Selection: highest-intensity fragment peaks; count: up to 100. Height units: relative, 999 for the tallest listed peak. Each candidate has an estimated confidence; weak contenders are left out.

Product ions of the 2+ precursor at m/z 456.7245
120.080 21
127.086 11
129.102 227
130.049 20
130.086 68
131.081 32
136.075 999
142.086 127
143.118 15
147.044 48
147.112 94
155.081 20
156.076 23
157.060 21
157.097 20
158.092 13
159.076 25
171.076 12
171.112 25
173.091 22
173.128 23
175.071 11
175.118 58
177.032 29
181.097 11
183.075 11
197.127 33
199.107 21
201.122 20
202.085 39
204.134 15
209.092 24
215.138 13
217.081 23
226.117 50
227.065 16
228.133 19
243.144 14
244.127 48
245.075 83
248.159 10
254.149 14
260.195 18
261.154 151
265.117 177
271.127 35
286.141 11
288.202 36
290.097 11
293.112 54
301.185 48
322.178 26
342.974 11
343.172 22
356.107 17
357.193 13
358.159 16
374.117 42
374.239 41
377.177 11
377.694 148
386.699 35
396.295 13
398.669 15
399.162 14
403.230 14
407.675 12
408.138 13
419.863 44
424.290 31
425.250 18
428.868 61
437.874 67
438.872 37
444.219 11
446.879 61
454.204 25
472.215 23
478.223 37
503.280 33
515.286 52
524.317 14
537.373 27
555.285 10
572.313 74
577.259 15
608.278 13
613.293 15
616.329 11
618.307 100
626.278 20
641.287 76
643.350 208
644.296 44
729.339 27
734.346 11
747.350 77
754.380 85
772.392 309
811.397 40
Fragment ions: y1 at 175.12; y3 at 377.18; y4 at 478.22; y5 at 641.29; y6 at 754.38; y6(2+) at 377.69; y7 at 811.40; b2 at 159.08; y1-NH3 at 158.09; b3-H2O at 254.15; a2 at 131.08; imm Y at 136.08
Top candidate: TGIYTSDR
Est. probability: 99%
Chemical formula: C38H61N11O15
Error: -0.5 ppm
Backbone bonds with an ion: 6 of 7
Organism: Mus musculus
Neutral mass: 911.434 Da
Order not shown by the fragments: S6-D7
Probably mixed in: YEDEINK (2+, m/z 455.71): y1 at 147.11; y2 at 261.15; b2 at 293.11; y3 at 374.24; b3 at 408.14; y4 at 503.28; y5 at 618.31; y6 at 747.35

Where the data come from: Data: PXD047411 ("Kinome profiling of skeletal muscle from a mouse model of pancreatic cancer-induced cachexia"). The sample was sourced from Mus musculus. Experimental condition: strain: C57BL/6J; material: quadriceps muscle; extract: multiplexed kinase inhibitor bead enrichment. Digestion was done with trypsin. Recorded with HCD fragmentation (instrument: Q Exactive HF).